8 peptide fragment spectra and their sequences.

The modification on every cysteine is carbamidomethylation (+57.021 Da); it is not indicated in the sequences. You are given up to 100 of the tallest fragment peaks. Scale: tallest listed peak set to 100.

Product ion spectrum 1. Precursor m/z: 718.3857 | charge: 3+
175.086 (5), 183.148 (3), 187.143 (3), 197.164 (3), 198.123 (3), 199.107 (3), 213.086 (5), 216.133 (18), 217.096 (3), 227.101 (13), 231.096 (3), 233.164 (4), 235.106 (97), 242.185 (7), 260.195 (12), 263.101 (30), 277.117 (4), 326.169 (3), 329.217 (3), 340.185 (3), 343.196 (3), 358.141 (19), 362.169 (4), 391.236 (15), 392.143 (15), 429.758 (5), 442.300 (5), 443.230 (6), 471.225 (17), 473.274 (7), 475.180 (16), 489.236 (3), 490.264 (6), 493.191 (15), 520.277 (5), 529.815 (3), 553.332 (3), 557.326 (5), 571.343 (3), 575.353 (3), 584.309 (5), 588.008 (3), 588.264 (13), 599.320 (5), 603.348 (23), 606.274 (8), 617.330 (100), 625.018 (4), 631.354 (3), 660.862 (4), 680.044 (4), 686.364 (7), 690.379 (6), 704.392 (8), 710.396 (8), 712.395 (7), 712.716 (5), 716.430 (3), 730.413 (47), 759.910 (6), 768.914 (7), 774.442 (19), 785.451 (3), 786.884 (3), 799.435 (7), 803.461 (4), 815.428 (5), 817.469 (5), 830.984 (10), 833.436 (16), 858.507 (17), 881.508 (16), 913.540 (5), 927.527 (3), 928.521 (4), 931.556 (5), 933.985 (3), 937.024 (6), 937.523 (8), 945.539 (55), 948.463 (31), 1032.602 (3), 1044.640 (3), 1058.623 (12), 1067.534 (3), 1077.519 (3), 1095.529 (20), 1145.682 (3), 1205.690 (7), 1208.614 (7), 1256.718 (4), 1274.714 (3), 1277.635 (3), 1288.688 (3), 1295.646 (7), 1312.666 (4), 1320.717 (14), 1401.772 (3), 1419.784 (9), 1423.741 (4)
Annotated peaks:
y(5) 617.330
a(2) 235.106
y(8) 945.539
y(6) 730.413
b(8) 948.463
b(2) 263.101
y(10) 2+ 603.348
b(9) 1095.529
y(13) 2+ 774.442
PEM internal 358.141
SK internal 216.133
y(7) 858.507
LPEM internal 471.225
b(4)-H2O 475.180
y(15) 2+ 881.508
b(7) 833.436
y(3) 391.236
b(4) 493.191
b(3) 392.143
y(11) 1320.717
b(5)-H2O 588.264
PE internal 227.101
y(9) 1058.623
y(2) 260.195
y(14) 2+ 830.984
y(12) 1419.784
y(12) 2+ 710.396
b(5) 606.274
y(16)-NH3 2+ 937.523
y(10) 1205.690
y(2)-H2O 242.185
b(13) 2+ 768.914
b(10) 1208.614
y(8) 2+ 473.274
b(11) 1295.646
b(13)-H2O 2+ 759.910
y(16)-H2O 2+ 937.024
KVDF internal 490.264
b(7)-H2O 815.428
y(5)-H2O 599.320
ET-H2O internal 213.086
y(7) 2+ 429.758
parent-NH3 3+ 712.716
TLKV internal 442.300
y(4) 520.277
y(17) 3+ 680.044
VDF internal 362.169
y(11) 2+ 660.862
b(12) 1423.741
y(8)-NH3 928.521
FE internal 277.117
a(9) 1067.534
y(9) 2+ 529.815
y(15) 3+ 588.008
y(12)-H2O 1401.772
KVD internal 343.196
LSK internal 329.217
ET internal 231.096
b(9)-H2O 1077.519
b(11)-H2O 1277.635
SK-H2O internal 198.123
PE-CO internal 199.107
y(8)-H2O 927.527
LPE internal 340.185
Sequences that fit:
  DFETLKVDFLSKLPEMLK	99%

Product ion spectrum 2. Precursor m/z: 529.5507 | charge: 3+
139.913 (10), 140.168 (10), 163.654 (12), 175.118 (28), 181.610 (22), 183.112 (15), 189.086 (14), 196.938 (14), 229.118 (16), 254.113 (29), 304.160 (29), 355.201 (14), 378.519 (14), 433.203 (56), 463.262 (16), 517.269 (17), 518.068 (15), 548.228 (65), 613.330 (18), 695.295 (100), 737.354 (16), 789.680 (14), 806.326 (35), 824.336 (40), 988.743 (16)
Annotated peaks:
y(5) 695.295
y(4) 548.228
y(3) 433.203
y(6) 824.336
y(6)-H2O 806.326
y(2) 304.160
y(1) 175.118
b(2) 229.118
Sequences that fit:
  LDGM[Oxidation]GCLEFDEER	99%

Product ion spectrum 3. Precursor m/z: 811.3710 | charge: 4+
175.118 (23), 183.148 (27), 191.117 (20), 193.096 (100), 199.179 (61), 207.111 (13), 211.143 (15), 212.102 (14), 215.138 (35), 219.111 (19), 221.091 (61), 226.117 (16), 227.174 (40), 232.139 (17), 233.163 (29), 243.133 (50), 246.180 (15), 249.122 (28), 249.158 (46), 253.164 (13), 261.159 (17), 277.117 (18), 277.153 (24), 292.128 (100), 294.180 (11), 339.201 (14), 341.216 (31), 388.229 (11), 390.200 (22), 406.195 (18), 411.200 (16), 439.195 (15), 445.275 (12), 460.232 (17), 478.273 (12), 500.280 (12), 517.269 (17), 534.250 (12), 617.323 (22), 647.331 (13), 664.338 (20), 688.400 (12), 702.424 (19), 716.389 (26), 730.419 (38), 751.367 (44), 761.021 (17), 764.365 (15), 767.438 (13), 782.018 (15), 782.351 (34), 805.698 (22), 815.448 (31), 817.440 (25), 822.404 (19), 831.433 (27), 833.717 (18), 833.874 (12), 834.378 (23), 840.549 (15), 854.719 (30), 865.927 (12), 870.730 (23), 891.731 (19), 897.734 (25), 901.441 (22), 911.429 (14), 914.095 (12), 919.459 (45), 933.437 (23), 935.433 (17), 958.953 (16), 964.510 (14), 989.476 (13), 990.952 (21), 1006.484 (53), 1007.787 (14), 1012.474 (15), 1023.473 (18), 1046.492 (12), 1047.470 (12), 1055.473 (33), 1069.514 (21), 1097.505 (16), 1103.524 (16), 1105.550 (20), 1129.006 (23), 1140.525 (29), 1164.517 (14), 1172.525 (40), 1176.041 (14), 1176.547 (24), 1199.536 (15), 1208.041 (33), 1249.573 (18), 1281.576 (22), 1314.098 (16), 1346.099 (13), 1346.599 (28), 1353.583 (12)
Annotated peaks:
b(3) 292.128
a(2) 193.096
b(2) 221.091
y(20) 2+ 1172.525
y(20) 3+ isotope 782.351
y(18) 2+ 1055.473
y(21) 2+ 1208.041
y(22) 3+ 854.719
y(20)-CH4SO 2+ 1140.525
y(23) 2+ isotope 1346.599
y(23) 3+ 897.734
y(21)-CH4SO 2+ isotope 1176.547
y(14) 2+ isotope 834.378
y(16) 2+ 933.437
y(1) 175.118
y(19) 2+ 1129.006
FIE internal 390.200
y(16)-CH4SO 2+ 901.441
y(21) 3+ 805.698
y(22) 2+ 1281.576
y(17) 2+ 990.952
y(18)-CH4SO 2+ 1023.473
y(22)-CH4SO 2+ 1249.573
y(2) 232.139
y(24) 3+ 935.433
a(4) 411.200
y(23)-CH4SO 2+ 1314.098
y(17)-CH4SO 2+ 958.953
b(4) 439.195
y(20) 3+ 782.018
y(21)-NH3 2+ 1199.536
y(21)-CH4SO 2+ 1176.041
y(23) 2+ 1346.099
y(14) 2+ 833.874
y(11) 1353.583
Sequences that fit:
  GYAFIEFASFEDAKEALNSCNKM[Oxidation]EIEGR	99%

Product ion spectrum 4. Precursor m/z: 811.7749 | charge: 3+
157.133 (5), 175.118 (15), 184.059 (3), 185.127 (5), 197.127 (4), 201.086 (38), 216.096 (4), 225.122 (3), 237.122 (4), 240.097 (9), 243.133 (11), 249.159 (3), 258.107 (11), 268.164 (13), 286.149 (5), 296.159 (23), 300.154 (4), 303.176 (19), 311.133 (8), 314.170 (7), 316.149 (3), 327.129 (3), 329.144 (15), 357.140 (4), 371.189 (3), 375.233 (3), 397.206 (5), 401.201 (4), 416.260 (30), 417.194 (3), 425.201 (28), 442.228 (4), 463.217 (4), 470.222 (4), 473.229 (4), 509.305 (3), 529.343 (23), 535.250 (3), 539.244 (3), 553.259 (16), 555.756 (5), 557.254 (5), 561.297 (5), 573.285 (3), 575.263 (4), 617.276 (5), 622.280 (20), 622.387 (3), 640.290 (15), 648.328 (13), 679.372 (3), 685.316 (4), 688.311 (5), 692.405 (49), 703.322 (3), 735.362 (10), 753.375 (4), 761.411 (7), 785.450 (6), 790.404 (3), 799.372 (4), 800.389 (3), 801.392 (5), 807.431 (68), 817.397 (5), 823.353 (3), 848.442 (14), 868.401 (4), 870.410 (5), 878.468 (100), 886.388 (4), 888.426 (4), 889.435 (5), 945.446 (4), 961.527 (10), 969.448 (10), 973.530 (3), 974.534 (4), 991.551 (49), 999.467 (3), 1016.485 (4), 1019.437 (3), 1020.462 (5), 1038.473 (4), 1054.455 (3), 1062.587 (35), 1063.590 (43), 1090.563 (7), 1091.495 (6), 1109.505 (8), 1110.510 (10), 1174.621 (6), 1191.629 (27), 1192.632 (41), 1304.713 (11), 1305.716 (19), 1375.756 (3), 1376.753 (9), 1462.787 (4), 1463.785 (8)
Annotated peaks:
y(1) 175.118
y(8) 848.442
y(6) 648.328
y(9) 961.527
y(10) 1090.563
y(7) 761.411
y(5) 561.297
y(4)-NH3 473.229
y(4)-NH3 2+ 237.122
y(3) 375.233
b(9) 973.530
b(7)-H2O 679.372
Sequences that fit:
  TSPVQALIYITGVELSLSADVTR	90%

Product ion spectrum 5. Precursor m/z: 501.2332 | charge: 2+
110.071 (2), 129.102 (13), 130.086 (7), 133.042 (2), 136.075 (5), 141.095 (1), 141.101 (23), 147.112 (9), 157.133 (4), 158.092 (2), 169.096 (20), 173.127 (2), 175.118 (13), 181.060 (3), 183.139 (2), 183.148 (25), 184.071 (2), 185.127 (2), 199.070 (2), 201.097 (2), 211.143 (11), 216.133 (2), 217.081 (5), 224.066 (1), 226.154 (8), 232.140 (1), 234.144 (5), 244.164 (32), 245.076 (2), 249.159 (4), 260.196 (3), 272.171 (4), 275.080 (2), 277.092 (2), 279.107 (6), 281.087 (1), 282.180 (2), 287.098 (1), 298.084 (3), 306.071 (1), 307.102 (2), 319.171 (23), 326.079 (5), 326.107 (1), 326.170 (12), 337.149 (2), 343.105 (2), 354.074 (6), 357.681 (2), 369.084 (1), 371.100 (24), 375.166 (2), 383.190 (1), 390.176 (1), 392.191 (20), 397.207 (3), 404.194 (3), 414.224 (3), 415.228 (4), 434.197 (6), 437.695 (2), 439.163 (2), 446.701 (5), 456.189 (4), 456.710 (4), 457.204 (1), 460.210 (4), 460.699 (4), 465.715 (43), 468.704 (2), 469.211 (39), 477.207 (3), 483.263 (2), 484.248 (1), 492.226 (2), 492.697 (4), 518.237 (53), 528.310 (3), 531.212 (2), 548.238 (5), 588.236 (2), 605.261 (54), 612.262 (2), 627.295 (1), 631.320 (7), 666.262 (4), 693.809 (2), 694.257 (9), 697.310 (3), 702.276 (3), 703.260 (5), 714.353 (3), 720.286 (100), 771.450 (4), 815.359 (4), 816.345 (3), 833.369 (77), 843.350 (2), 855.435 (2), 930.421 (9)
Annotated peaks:
y(7) 720.286
y(8) 833.369
y(6) 605.261
y(9) 2+ 465.715
PL-CO internal 183.148
a(2) 141.101
y(3) 319.171
b(2) 169.096
y(1) 175.118
PLD internal 326.170
PL internal 211.143
y(9) 930.421
y(4) 434.197
y(5) 548.238
y(7)-NH3 703.260
y(8)-H2O 815.359
y(9)-H2O 2+ 456.710
y(8)-NH3 816.345
y(7)-H2O 702.276
b(4) 397.207
PLDGND internal 612.262
b(3) 282.180
y(1)-NH3 158.092
parent-H2O 2+ 492.226
y(5)-NH3 531.212
y(6)-NH3 588.236
y(9)-NH3 2+ 457.204
PLDG internal 383.190
DGN internal 287.098
y(2) 232.140
Sequences that fit:
  APLDGNDSGR	99%

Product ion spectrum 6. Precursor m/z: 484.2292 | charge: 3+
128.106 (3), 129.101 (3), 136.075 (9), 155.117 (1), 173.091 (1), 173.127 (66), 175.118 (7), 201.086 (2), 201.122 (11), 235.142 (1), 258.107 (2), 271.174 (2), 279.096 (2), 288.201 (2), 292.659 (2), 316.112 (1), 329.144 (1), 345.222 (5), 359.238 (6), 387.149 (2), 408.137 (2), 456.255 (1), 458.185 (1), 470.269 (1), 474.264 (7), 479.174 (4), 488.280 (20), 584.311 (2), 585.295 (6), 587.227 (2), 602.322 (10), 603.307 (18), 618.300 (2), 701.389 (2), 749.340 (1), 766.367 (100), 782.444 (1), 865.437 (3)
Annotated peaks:
y(5) 602.322
immonium Y 136.075
y(1) 175.118
y(4) 474.264
y(5)-NH3 585.295
y(3) 345.222
b(5) 587.227
y(6) 701.389
EQE internal 387.149
y(5)-H2O 584.311
y(2) 288.201
y(2)-NH3 271.174
y(5)-H2O 2+ 292.659
b(2) 201.086
a(2) 173.091
b(4) 458.185
y(4)-H2O 456.255
b(3) 329.144
Sequences that fit:
  AEQEEYVQEGIR	99%

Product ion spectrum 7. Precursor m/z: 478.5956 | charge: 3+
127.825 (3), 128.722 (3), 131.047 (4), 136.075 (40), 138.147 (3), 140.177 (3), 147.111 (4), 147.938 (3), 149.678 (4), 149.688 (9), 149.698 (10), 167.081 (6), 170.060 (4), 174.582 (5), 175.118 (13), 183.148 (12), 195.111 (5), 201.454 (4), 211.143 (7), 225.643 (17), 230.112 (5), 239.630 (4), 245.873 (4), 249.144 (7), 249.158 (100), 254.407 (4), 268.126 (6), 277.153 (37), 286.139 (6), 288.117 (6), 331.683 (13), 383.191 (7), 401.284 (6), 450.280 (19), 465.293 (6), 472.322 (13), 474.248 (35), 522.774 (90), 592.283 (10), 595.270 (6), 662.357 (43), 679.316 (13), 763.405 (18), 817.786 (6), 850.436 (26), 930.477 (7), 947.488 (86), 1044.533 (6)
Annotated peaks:
a(2) 249.158
y(9) 2+ 522.774
y(8) 947.488
y(5) 662.357
immonium Y 136.075
b(2) 277.153
y(8) 2+ 474.248
y(7) 850.436
y(3) 450.280
y(6) 763.405
y(3) 2+ 225.643
y(1) 175.118
y(5) 2+ 331.683
LP-CO internal 183.148
LP internal 211.143
PPST internal 383.191
PST-H2O internal 268.126
PST internal 286.139
PPSTPD internal 595.270
y(9) 1044.533
PP internal 195.111
Sequences that fit:
  LYLPPSTPDFKR	99%

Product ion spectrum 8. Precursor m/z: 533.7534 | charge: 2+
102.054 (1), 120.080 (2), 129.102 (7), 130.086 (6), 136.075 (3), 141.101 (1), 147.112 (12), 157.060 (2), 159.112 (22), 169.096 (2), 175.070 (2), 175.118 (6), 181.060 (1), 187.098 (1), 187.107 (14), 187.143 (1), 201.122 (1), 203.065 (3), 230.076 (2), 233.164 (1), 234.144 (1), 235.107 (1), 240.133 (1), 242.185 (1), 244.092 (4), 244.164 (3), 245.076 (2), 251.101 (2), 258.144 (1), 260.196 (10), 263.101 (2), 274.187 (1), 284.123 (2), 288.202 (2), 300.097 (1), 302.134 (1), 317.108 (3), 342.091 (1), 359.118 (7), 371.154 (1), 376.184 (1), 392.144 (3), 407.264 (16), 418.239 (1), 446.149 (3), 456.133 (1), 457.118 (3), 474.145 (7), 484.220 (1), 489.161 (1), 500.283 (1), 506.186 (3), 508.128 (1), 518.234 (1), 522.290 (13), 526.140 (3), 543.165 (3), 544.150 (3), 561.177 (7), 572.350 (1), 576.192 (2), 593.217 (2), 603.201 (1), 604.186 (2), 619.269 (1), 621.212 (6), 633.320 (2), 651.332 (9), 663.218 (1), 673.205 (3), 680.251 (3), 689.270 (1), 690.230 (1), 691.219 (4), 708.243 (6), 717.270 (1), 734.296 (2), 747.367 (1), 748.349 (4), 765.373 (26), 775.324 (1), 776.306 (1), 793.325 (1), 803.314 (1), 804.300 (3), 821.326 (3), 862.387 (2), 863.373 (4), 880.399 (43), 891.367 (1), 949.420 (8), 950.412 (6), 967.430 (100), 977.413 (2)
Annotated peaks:
y(8) 967.430
y(7) 880.399
y(6) 765.373
a(2) 159.112
y(3) 407.264
b(2) 187.107
y(4) 522.290
y(1) 147.112
y(2) 260.196
y(5) 651.332
y(8)-H2O 949.420
y(1)-H2O 129.102
DNE internal 359.118
DNED internal 474.145
y(8)-NH3 950.412
y(1)-NH3 130.086
y(6)-NH3 748.349
y(7)-NH3 863.373
NE internal 244.092
SD internal 203.065
NEDF internal 506.186
EDF internal 392.144
SDNE internal 446.149
SDN internal 317.108
DF internal 263.101
y(5)-H2O 633.320
immonium F 120.080
SD-CO internal 175.070
DN internal 230.076
y(7)-H2O 862.387
b(2)-H2O 169.096
ED internal 245.076
b(3)-H2O 284.123
y(2)-H2O 242.185
b(3) 302.134
DFL internal 376.184
immonium E 102.054
y(6)-H2O 747.367
y(8) 2+ 484.220
DF-CO internal 235.107
Sequences that fit:
  VSDNEDFLK	99%

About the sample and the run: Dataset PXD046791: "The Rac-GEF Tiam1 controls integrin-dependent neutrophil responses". Source species: Mus musculus. Experimental condition: material: neutrophils; treatment: fMLP; bait GST-Rac1-G15A; extract: GST-Rac1-G15A pull-down, high-pH reversed-phase fractions. Proteolytic enzyme: trypsin. Measured on Orbitrap Fusion Lumos (HCD).